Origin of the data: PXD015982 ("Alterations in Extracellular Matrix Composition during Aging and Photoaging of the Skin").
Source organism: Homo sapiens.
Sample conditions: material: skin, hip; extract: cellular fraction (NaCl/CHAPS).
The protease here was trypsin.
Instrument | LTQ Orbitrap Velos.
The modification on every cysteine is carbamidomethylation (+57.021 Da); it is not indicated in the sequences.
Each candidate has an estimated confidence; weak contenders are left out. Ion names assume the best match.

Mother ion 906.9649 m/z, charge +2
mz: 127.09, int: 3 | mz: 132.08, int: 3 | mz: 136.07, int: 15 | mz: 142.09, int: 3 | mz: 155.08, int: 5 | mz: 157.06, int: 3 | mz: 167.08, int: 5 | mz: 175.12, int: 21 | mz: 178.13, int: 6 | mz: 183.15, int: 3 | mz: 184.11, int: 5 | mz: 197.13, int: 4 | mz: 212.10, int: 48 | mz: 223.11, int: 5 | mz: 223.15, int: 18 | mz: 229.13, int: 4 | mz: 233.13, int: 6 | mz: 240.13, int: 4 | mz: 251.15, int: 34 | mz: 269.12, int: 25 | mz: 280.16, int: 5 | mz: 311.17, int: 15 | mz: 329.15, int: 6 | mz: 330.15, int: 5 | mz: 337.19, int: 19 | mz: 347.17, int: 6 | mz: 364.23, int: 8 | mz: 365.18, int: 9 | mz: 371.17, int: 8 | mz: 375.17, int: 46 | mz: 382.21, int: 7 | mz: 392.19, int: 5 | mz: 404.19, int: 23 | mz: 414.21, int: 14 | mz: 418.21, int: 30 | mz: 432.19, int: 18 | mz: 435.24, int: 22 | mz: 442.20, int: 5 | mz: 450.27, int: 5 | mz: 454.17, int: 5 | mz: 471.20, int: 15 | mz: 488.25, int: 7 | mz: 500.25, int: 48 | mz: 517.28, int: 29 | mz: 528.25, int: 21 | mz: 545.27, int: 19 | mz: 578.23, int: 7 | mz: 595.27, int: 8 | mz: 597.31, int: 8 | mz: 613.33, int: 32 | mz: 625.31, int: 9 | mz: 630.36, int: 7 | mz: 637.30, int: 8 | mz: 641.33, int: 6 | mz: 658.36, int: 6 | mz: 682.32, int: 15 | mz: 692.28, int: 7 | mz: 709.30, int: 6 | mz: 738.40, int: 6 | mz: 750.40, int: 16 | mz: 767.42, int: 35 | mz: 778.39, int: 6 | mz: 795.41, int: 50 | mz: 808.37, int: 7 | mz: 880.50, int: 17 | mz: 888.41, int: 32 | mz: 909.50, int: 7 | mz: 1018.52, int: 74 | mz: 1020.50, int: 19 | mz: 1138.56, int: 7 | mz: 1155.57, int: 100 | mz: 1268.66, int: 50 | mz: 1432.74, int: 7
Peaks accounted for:
- y(1), 175.12
- y(3), 435.24
- y(4), 595.27
- y(5), 709.30
- y(6), 808.37
- y(8), 1018.52
- y(9), 1155.57
- y(10), 1268.66
- b(4), 382.21
- b(5), 545.27
- b(6), 658.36
- b(7), 795.41
- y(3)-NH3, 418.21
- y(4)-NH3, 578.23
- y(5)-NH3, 692.28
- y(7)-NH3, 888.41
- y(9)-NH3, 1138.56
- b(4)-NH3, 365.18
- b(5)-NH3, 528.25
- b(6)-NH3, 641.33
- b(7)-NH3, 778.39
- a(5), 517.28
- a(6), 630.36
- a(7), 767.42
- int(GP-CO), 127.09
- int(GP), 155.08
- int(PN-CO), 184.11
- int(PV), 197.13
- int(PN), 212.10
- int(LH-CO), 223.15
- int(LH), 251.15
- int(GPN), 269.12
- int(PVN), 311.17
- int(LHI), 364.23
- int(PNY), 375.17
- int(YLH), 414.21
- int(GPNY), 432.19
- int(PVNC), 471.20
- int(PNYL), 488.25
- int(PNYLH), 625.31
- int(PNYLHI), 738.40
- Y immonium, 136.07
Plausible peptides:
#1 LGPNYLHIPVNCPYR: 99%
Chemical formula: C83H125N23O21S
Monoisotopic mass: 1811.9141 Da
From protein: Catalase (CAT, P04040)
Protein positions: 366-380
Measured neutral mass: 1811.915 Da
Order not shown by the fragments: L1-N4, I8-P9, P13-Y14